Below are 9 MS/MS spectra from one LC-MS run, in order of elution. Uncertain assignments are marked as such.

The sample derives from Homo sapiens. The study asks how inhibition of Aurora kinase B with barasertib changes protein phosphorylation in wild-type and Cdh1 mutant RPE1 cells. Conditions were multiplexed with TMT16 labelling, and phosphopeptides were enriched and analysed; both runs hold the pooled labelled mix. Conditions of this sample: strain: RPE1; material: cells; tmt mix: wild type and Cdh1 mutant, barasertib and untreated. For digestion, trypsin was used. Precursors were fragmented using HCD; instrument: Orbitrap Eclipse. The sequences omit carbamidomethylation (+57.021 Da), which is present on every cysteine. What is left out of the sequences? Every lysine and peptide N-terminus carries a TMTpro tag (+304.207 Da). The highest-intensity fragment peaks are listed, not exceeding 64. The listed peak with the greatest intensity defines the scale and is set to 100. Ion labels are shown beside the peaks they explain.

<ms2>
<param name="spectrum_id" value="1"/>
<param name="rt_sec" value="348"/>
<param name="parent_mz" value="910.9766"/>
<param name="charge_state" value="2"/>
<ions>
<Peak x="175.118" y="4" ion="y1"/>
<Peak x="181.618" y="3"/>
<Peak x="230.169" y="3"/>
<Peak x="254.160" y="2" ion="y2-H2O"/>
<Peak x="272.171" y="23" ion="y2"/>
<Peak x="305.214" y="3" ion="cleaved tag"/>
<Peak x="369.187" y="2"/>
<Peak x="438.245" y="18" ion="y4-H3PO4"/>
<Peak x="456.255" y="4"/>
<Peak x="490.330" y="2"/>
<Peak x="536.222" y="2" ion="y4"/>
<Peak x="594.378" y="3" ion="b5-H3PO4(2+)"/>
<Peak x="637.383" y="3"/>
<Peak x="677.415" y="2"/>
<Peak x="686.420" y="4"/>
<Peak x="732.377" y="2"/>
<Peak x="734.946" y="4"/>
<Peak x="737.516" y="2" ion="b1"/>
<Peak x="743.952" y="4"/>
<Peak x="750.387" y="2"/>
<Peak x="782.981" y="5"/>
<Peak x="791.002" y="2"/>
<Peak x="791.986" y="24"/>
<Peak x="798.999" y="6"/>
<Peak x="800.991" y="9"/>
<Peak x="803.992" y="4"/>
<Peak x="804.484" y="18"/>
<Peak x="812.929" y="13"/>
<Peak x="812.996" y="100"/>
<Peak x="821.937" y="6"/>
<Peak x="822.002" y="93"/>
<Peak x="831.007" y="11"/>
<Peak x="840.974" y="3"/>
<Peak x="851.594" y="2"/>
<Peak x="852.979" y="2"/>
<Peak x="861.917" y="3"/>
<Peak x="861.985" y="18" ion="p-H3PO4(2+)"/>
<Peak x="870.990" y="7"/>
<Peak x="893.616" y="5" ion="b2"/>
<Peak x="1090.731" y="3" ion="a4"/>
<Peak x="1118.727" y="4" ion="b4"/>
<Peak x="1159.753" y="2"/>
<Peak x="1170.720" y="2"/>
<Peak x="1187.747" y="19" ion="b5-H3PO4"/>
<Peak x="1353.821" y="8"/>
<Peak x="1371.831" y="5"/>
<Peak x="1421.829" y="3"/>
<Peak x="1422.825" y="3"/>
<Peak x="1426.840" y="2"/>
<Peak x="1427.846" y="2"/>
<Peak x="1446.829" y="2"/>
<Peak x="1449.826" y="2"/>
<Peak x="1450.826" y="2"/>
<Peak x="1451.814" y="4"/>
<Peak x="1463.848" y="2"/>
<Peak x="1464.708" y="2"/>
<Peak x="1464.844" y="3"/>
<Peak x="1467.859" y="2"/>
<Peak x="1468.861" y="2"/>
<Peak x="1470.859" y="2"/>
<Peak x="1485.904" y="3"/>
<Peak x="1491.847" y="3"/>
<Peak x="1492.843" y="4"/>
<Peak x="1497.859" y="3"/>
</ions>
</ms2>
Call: KRPQS(+79.97)PS(+79.97)PR
Conf.: 0.99
Alternatives: none
Precursor mass error: +1.7 ppm
Backbone bonds with an ion: 6 of 8
Source protein: Protein SCAF11 (SCAF11, Q99590)
Residues: 812-820

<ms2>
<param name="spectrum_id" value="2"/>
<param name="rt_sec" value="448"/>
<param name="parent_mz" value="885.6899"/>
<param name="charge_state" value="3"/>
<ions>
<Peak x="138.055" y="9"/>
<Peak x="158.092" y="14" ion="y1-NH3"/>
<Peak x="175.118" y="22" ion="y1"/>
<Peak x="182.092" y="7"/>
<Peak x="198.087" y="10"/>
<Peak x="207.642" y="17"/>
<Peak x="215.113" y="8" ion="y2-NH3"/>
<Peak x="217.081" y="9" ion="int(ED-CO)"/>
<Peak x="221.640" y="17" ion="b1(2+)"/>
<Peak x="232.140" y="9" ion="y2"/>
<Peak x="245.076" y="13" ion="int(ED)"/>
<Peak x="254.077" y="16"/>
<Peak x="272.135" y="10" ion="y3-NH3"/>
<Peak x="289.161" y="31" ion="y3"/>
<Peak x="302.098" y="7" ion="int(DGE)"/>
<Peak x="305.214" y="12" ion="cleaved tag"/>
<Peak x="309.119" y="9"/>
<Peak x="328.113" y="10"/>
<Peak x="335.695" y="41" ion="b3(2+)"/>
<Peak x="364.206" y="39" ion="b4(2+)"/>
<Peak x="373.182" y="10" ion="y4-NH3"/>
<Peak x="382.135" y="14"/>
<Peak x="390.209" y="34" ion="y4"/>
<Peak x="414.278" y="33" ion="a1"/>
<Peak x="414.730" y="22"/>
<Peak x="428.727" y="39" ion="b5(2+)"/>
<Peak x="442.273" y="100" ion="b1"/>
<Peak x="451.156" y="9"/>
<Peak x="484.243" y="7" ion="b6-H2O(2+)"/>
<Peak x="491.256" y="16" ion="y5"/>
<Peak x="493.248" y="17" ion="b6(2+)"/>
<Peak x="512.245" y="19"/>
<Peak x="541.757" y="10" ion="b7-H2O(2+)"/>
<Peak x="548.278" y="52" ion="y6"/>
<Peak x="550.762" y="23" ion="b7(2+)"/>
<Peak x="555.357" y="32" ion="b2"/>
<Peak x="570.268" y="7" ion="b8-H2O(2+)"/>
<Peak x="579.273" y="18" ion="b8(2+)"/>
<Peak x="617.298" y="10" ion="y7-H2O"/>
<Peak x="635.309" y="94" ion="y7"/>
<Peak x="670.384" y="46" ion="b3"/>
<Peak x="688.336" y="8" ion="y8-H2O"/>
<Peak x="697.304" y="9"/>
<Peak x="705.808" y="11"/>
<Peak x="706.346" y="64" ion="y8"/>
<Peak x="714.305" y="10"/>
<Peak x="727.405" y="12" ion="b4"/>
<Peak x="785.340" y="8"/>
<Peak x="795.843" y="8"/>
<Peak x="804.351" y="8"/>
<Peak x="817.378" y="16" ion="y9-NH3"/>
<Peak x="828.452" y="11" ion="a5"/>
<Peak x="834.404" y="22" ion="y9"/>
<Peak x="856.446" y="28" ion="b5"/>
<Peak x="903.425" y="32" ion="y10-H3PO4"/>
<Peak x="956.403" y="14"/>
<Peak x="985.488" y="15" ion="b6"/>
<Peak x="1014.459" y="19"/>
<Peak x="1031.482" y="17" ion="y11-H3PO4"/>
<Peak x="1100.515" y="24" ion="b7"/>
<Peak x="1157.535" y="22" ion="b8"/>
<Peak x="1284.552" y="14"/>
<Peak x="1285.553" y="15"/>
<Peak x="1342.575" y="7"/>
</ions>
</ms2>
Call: HLDGEEDGSS(+79.97)DQS(+79.97)QASGTTGGR
Conf.: 0.65
Alternatives: HLDGEEDGS(+79.97)SDQS(+79.97)QASGTTGGR (0.35)
Source protein: Melanoma-associated antigen D2 (MAGED2, Q9UNF1)
Residues: 182-203

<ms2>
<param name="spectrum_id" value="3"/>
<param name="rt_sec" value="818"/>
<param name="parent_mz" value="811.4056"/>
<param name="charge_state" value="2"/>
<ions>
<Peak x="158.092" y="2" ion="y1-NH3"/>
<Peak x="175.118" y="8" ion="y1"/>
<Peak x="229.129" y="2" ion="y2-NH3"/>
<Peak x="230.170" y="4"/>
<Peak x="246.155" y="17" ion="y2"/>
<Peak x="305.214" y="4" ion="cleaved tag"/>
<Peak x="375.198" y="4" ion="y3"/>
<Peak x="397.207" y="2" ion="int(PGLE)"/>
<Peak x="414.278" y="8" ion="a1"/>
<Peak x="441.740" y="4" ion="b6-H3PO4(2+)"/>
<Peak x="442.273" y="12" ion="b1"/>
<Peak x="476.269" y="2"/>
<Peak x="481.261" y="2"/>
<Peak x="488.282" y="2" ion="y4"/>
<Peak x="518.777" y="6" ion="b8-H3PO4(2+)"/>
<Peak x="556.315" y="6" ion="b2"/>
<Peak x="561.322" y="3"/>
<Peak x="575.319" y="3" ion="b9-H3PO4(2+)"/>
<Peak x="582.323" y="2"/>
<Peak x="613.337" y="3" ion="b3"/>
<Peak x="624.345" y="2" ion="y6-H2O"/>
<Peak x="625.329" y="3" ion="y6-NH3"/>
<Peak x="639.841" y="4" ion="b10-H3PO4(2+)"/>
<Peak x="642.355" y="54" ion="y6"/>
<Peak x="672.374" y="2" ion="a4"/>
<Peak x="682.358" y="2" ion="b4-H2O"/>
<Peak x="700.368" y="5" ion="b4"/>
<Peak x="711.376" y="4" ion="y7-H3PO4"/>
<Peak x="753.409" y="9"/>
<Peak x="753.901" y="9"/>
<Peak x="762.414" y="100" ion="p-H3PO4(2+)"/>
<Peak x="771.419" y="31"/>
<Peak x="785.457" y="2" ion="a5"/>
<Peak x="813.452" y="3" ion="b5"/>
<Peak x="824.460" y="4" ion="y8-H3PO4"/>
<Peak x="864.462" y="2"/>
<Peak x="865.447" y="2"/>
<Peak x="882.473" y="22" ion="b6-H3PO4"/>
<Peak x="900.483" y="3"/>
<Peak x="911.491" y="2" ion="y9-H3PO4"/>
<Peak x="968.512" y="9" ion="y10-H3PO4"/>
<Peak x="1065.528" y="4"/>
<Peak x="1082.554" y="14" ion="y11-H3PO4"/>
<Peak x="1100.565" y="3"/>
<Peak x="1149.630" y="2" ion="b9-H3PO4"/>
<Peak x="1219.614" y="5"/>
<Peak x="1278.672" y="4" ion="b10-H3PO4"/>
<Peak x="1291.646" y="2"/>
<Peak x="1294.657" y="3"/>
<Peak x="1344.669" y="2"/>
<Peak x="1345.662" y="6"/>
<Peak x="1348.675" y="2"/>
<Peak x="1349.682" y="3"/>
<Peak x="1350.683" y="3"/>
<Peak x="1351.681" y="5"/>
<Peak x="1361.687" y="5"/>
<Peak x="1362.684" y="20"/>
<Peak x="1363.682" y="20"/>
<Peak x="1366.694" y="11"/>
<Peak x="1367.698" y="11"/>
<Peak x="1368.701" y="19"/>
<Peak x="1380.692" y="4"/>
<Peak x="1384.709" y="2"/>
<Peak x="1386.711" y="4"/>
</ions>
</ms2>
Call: HNGSLS(+79.97)PGLEAR
Conf.: 0.99
Alternatives: none
Precursor mass error: +1.3 ppm
Backbone bonds with an ion: 10 of 11
Source protein: 182 kDa tankyrase-1-binding protein (TNKS1BP1, Q9C0C2)
Residues: 1380-1391

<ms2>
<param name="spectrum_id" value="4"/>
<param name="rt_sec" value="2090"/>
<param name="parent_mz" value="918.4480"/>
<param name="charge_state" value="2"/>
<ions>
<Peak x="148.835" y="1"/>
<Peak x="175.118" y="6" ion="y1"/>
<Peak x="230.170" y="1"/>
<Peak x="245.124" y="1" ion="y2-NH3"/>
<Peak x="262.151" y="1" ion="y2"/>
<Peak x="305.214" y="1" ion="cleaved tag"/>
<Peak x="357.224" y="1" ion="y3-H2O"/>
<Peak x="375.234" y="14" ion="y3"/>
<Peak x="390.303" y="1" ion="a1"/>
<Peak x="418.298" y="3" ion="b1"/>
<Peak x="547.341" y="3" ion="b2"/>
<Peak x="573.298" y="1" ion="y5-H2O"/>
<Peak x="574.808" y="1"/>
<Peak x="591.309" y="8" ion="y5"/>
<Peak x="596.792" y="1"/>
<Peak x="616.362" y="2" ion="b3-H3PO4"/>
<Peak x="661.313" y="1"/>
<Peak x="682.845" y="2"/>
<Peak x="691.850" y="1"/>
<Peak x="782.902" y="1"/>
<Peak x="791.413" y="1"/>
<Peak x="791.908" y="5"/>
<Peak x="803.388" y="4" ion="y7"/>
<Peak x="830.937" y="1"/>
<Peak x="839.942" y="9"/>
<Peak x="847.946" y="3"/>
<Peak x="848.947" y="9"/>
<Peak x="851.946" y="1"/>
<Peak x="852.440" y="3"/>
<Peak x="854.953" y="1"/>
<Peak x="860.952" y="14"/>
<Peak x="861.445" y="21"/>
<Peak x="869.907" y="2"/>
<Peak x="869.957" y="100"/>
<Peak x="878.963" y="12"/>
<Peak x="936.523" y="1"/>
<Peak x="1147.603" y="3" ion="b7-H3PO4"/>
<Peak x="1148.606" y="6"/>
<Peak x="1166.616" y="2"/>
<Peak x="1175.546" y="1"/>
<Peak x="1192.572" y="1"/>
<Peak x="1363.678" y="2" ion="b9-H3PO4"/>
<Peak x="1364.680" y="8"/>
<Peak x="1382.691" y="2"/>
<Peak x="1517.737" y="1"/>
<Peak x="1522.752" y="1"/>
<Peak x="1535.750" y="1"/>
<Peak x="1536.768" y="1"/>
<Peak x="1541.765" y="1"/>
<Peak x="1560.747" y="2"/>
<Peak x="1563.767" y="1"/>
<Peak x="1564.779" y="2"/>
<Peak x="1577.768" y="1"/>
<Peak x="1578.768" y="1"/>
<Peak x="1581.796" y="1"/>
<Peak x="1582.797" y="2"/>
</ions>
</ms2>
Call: LES(+79.97)YRPDTDLSR
Conf.: 0.99
Alternatives: none
Precursor mass error: +1.5 ppm
Backbone bonds with an ion: 7 of 11
Source protein: Cyclin-Y (CCNY, Q8ND76)
Residues: 23-34

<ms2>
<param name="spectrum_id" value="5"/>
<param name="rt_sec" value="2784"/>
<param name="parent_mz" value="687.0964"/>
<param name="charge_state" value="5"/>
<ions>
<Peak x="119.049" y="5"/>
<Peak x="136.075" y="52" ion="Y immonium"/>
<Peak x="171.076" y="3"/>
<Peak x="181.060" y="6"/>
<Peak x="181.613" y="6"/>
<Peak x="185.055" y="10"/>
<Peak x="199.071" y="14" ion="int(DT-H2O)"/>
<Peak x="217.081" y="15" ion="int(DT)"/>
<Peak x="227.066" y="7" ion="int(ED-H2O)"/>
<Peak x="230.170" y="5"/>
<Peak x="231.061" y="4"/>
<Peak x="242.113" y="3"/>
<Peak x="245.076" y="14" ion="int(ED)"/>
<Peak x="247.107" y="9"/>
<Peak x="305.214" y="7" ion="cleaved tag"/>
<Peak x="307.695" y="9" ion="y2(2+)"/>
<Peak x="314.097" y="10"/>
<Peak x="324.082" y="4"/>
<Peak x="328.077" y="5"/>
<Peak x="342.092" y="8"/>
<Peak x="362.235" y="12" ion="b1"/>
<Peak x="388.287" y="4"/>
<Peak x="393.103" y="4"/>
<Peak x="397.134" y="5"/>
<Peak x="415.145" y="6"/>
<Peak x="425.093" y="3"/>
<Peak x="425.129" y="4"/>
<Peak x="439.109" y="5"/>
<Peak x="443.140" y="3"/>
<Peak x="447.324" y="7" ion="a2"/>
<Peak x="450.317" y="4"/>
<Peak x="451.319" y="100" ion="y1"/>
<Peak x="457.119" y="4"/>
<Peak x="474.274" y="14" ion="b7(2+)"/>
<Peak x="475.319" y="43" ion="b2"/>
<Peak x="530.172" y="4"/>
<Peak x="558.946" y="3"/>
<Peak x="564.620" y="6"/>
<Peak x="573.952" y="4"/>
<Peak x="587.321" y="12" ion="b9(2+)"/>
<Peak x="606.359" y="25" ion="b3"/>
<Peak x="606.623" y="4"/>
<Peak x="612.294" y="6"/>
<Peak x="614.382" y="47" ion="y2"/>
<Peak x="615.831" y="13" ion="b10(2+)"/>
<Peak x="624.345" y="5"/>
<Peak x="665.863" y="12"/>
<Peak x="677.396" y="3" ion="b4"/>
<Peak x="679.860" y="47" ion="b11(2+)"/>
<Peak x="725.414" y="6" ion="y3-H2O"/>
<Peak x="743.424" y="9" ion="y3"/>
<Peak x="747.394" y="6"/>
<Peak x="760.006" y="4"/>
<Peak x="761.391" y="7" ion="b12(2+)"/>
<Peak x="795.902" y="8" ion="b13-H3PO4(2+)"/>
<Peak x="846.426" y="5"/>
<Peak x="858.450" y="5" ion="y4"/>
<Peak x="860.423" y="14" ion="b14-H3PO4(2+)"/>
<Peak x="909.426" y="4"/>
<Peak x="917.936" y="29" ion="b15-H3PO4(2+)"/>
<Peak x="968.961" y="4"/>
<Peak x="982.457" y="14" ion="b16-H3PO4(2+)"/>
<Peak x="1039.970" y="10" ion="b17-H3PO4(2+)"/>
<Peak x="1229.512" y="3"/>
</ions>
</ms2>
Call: GLMAGGRPEGQYS(+79.97)EDEDT(+79.97)DTDEYK
Conf.: 0.50
Alternatives: GLMAGGRPEGQYS(+79.97)EDEDTDT(+79.97)DEYK (0.45)
Source protein: Chaperone Ric-8A (RIC8A, Q9NPQ8)
Residues: 424-447

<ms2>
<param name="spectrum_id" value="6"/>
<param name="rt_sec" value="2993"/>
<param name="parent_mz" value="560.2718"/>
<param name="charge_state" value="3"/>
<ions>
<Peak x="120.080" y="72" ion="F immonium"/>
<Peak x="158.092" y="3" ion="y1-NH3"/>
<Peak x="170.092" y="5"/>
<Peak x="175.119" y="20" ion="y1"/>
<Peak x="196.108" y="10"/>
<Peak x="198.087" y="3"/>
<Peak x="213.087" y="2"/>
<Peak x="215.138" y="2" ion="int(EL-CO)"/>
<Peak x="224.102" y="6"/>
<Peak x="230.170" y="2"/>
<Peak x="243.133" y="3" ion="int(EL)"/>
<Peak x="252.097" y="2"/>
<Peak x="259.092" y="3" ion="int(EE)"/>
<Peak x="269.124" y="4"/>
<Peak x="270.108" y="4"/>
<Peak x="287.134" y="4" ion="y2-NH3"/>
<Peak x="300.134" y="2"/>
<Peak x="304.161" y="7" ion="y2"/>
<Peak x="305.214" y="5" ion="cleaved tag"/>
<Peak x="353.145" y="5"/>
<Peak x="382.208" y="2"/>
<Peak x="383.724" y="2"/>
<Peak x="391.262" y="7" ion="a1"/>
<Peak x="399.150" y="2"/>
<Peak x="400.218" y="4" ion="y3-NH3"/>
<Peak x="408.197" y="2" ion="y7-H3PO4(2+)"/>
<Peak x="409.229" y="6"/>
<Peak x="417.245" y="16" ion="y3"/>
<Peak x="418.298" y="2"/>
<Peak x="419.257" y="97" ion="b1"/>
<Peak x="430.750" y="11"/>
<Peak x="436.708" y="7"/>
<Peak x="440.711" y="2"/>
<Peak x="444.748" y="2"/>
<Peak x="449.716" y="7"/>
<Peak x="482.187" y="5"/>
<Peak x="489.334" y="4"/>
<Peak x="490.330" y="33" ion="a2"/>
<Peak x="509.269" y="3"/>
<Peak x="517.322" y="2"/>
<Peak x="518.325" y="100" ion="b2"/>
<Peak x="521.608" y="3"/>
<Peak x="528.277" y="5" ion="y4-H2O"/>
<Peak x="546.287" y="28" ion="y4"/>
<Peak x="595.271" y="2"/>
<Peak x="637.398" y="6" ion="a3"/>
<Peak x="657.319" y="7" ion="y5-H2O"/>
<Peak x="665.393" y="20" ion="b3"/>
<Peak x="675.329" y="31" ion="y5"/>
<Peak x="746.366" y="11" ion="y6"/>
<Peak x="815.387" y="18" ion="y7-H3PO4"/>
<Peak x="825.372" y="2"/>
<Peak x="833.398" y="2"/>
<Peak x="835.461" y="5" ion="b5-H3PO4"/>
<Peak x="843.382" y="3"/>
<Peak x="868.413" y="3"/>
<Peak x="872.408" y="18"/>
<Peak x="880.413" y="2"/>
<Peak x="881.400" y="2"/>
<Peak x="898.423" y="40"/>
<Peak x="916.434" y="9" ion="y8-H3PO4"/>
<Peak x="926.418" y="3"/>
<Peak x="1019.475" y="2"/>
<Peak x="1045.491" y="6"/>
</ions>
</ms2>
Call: NVFTS(+79.97)AEELER
Conf.: 0.95
Alternatives: none
Precursor mass error: -0.0 ppm
Backbone bonds with an ion: 9 of 10

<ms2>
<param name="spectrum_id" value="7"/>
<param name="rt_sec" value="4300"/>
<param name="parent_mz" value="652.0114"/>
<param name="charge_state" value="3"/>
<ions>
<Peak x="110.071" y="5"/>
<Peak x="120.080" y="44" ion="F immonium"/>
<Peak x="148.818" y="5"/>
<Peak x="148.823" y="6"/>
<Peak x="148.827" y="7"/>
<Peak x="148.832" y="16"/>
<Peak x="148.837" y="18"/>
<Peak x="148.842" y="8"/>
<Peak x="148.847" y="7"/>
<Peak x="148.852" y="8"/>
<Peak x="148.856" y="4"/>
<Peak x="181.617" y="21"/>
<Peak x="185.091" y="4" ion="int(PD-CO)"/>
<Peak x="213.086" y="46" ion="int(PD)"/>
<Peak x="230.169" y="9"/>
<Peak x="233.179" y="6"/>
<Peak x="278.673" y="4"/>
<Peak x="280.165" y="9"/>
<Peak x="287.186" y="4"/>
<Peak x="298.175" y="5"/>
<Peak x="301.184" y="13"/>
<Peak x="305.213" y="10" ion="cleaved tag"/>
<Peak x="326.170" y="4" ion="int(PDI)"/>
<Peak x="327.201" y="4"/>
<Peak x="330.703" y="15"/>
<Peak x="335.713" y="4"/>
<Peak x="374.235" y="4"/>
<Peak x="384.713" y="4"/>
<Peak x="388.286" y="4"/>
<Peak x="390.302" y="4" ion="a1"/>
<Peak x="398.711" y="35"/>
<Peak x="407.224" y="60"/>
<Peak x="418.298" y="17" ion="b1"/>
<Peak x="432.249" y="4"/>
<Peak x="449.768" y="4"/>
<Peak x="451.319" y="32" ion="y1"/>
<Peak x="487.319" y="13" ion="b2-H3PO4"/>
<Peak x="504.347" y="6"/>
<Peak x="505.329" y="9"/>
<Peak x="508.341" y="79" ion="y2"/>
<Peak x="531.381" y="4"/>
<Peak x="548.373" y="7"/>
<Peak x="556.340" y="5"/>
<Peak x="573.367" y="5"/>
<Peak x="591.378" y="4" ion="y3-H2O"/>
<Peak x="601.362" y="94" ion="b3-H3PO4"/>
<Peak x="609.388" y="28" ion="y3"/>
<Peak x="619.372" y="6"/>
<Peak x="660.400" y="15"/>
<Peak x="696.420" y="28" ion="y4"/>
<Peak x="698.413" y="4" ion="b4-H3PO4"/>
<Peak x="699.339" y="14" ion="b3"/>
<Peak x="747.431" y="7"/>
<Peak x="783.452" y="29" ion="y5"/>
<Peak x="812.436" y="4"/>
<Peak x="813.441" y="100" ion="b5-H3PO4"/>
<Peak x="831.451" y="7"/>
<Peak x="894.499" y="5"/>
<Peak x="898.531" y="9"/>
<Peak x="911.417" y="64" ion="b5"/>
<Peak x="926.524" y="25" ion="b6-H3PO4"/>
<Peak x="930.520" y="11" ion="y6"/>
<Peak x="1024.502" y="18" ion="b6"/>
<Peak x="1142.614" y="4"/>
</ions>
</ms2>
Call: LS(+79.97)NPDIFSSTGK
Conf.: 0.99
Alternatives: none
Precursor mass error: +0.9 ppm
Backbone bonds with an ion: 9 of 11
Source protein: Microtubule-associated serine/threonine-protein kinase 2 (MAST2, Q6P0Q8)
Residues: 73-84

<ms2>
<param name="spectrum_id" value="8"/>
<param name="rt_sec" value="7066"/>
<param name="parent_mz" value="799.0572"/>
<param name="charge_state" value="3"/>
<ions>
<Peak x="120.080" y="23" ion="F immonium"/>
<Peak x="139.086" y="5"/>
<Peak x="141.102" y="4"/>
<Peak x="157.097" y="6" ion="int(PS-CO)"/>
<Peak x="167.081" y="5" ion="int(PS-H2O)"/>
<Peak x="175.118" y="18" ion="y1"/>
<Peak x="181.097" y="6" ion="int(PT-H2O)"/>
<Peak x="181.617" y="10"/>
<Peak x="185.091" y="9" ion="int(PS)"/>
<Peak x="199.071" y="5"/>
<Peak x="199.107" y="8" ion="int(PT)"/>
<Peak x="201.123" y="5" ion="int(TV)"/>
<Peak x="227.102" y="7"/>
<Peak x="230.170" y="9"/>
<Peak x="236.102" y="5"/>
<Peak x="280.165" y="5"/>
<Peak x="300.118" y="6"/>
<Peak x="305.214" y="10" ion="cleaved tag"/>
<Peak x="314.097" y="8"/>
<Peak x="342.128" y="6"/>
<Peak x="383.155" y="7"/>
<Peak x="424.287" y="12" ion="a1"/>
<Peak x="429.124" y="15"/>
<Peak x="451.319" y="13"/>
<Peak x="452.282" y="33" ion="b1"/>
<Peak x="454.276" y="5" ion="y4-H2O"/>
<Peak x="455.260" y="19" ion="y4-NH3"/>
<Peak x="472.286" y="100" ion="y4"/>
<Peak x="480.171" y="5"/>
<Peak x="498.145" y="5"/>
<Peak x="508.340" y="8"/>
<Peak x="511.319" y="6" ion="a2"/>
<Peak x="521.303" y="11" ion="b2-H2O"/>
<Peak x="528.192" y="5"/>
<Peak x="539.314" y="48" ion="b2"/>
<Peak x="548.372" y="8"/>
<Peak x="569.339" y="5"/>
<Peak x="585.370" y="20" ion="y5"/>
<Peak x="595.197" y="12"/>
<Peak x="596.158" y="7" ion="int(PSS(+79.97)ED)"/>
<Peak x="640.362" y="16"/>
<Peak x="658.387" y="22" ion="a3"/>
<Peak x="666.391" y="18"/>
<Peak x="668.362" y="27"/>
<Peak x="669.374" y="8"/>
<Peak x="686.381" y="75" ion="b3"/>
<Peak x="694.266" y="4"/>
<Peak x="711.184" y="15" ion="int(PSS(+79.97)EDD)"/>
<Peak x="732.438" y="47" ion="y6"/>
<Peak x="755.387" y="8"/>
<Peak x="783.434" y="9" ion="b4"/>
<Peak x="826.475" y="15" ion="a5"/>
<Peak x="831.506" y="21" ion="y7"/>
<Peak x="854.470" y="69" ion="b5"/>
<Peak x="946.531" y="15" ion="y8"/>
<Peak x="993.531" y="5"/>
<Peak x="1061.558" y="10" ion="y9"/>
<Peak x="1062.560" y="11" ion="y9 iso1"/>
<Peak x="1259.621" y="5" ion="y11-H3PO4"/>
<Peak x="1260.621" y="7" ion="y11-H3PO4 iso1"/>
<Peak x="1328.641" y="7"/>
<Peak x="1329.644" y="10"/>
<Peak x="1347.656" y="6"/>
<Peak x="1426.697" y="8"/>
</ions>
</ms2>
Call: FSFPAPSS(+79.97)EDDVFIPTVR
Conf.: 0.65
Alternatives: FSFPAPS(+79.97)SEDDVFIPTVR (0.35)
Source protein: Protein AHNAK2 (AHNAK2, Q8IVF2)
Residues: 5394-5411

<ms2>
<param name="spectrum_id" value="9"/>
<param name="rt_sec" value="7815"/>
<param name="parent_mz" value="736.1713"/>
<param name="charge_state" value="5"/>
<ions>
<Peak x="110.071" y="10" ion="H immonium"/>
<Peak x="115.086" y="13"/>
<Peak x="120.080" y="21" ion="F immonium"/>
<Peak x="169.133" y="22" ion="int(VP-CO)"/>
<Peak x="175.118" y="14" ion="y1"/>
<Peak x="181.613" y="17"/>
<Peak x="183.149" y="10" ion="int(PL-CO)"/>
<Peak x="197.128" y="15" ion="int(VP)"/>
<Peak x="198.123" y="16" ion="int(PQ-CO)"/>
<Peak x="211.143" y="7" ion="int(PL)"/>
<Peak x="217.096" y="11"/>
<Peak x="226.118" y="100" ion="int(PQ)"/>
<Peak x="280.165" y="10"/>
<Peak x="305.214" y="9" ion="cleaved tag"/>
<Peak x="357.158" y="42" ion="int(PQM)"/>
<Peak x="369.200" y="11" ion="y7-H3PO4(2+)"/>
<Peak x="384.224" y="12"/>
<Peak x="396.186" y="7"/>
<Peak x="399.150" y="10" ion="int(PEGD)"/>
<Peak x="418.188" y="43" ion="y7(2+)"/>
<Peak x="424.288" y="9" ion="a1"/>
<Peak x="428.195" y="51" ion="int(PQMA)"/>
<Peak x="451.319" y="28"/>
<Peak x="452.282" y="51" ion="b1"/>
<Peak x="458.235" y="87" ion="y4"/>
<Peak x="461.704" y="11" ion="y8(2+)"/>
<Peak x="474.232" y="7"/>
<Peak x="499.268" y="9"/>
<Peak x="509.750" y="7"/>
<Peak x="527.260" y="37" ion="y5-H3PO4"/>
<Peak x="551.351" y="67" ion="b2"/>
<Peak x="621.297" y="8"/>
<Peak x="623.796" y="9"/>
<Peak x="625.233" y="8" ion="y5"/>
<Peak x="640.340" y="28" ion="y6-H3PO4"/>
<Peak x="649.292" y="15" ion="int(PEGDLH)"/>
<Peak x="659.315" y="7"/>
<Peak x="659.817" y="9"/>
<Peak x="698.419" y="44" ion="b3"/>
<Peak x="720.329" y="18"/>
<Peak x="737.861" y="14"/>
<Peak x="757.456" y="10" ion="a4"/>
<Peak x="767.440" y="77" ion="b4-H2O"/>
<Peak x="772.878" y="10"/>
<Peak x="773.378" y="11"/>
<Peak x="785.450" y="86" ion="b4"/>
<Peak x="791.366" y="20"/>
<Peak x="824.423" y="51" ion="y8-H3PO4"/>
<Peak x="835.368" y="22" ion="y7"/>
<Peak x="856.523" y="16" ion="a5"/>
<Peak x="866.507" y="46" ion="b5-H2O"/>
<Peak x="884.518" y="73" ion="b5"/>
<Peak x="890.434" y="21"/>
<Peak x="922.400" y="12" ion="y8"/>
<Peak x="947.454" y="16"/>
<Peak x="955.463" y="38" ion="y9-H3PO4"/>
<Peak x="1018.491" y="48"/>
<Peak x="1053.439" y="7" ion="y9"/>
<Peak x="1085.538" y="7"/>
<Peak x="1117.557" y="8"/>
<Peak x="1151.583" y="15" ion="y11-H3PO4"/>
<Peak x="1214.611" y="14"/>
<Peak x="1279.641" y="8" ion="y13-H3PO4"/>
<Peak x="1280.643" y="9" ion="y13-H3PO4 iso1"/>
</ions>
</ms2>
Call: FVFSVPQMAVPEGDLHAAVGAPVMSPLS(+79.97)PGER
Conf.: 0.90
Alternatives: none
Precursor mass error: +1.2 ppm
Backbone bonds with an ion: 11 of 31
Source protein: Protein AHNAK2 (AHNAK2, Q8IVF2)
Residues: 4870-4901